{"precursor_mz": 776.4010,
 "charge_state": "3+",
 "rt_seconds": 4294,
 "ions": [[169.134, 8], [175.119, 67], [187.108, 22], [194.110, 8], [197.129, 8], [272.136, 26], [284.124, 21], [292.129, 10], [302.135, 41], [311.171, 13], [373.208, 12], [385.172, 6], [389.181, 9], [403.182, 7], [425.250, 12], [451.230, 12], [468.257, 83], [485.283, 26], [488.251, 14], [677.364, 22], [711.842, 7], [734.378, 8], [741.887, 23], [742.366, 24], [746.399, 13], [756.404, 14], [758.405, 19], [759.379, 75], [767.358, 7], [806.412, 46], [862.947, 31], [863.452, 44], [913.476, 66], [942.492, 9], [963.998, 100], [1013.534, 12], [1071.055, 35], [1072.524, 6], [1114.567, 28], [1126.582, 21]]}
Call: VSDVTTLEEARPATTPSSPNVR
Est. probability: 99%
Could also be: none
Modifications: none
Chemical formula: C97H163N29O37
Error: +2.0 ppm
Explained intensity: 71%
Backbone bonds with an ion: 13 of 21
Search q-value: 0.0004
Protein: Capsular polysaccharide biosynthesis protein CpsC (cps2C, Q9ZII7)
Protein's organism: Streptococcus pneumoniae
Order not shown by the fragments: A10-R11, P12-T15, P16-S18, P19-V21
Identified fragments:
175.119: y1
187.108: b2
284.124: b3-H2O
302.135: b3
311.171: internal PNV
403.182: internal SDVT
468.257: y4-NH3
485.283: y4
677.364: y13++
741.887: y14++
756.404: y7
806.412: y15++
862.947: y16++
863.452: y16++ 13C
913.476: y17++
963.998: y18++
1013.534: y19++
1071.055: y20++
1114.567: y21++
1126.582: y11

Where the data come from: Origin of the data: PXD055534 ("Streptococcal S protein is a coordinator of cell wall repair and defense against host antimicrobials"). Taxonomy: Streptococcus pneumoniae D39. Experimental condition: strain: D39; material: cell lysate; medium: C+Y medium; time: exponential phase (OD600 0.2); extract: GFP-Trap pull-down. The protease used was trypsin. Mass spectrometer: Orbitrap Exploris 480.